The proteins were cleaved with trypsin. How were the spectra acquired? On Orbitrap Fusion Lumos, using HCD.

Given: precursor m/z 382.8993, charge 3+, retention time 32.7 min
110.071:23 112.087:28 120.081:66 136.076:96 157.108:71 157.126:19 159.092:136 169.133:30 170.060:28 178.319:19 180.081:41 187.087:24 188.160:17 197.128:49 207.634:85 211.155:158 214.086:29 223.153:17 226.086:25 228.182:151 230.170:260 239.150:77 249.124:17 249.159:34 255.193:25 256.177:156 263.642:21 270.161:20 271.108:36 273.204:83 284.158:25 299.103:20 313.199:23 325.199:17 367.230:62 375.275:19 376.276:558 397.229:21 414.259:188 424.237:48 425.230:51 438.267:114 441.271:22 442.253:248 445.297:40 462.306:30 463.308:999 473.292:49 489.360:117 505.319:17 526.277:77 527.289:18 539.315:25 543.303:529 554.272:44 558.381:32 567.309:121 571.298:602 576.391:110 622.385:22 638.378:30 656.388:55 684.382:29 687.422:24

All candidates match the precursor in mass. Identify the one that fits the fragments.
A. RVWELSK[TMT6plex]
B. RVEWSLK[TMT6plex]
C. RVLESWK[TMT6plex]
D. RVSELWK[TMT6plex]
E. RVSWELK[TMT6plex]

A: RVWELSK[TMT6plex].

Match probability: 99%
Peak annotations: y2 463.308 | b4 571.298 | y1 376.276 | a4 543.303 | cleaved tag 230.170 | b3 442.253 | a3 414.259 | b2 256.177 | a2 228.182 | imm(W) 159.092 | y3 576.391 | b2-17 239.150 | b2-17^2 120.081 | a5 656.388 | b3-17 425.230 | b4-17 554.272 | y2-18 445.297 | y3-18 558.381 | b5 684.382 | imm(R-17) 112.087 | y4-18 687.422 | y2-18^2 223.153